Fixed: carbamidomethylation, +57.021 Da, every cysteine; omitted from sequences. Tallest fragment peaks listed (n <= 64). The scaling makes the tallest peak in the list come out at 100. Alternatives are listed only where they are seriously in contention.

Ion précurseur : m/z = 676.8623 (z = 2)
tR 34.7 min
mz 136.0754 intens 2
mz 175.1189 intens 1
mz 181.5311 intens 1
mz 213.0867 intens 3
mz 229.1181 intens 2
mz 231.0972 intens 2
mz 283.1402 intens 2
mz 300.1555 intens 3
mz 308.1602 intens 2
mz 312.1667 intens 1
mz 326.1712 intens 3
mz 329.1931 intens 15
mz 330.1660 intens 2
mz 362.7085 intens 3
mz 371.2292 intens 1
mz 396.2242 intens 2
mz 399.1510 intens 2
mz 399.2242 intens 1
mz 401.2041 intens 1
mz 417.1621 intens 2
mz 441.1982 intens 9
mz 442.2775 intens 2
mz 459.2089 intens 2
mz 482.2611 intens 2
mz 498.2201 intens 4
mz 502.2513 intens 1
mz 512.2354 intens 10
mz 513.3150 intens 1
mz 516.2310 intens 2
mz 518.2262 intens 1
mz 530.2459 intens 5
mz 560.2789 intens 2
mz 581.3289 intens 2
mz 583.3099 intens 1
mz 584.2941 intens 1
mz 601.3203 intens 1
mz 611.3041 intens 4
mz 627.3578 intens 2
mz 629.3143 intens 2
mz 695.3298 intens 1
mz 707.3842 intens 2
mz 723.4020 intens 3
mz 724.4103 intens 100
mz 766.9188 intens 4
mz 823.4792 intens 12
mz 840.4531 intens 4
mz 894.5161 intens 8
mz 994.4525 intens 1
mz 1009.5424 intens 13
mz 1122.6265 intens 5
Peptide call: ETIDAVPNAIPGR (high)
Formula: C58H97N17O20; Calculated mass: 1351.7096 Da; Explained intensity: 85%; Cleavages seen: 10 of 12; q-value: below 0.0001; Protein match: BUB3-interacting and GLEBS motif-containing protein ZNF207 (ZNF207, O43670); Protein positions: 60-72; Order not fixed by the main ion series: E1-T2, P11-G12
Peaks accounted for: 175.1189 -> y(1) | 213.0867 -> b(2)-18 | 229.1181 -> internal-ID | 231.0972 -> b(2) | 283.1402 -> internal-PNA | 300.1555 -> internal-IDA | 312.1667 -> y(3)-17 | 326.1712 -> b(3)-18 | 329.1931 -> y(3) | 330.1660 -> internal-TID | 362.7085 -> y(7)^2 | 396.2242 -> internal-PNAI | 399.2242 -> internal-IDAV | 401.2041 -> internal-TIDA | 441.1982 -> b(4)-18 | 442.2775 -> y(4) | 459.2089 -> b(4) | 502.2513 -> a(5) | 512.2354 -> b(5)-18 | 513.3150 -> y(5) | 530.2459 -> b(5) | 601.3203 -> a(6) | 611.3041 -> b(6)-18 | 627.3578 -> y(6) | 629.3143 -> b(6) | 707.3842 -> y(7)-17 | 724.4103 -> y(7) | 823.4792 -> y(8) | 894.5161 -> y(9) | 1009.5424 -> y(10) | 1122.6265 -> y(11)

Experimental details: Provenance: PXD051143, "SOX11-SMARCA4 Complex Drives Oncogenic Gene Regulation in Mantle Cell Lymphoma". Source organism: Homo sapiens. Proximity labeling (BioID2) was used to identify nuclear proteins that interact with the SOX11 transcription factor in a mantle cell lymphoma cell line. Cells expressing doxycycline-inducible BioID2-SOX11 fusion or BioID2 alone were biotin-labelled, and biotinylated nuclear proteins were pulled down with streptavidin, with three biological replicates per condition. Digestion protease: trypsin. Measured on Orbitrap Fusion Lumos (HCD).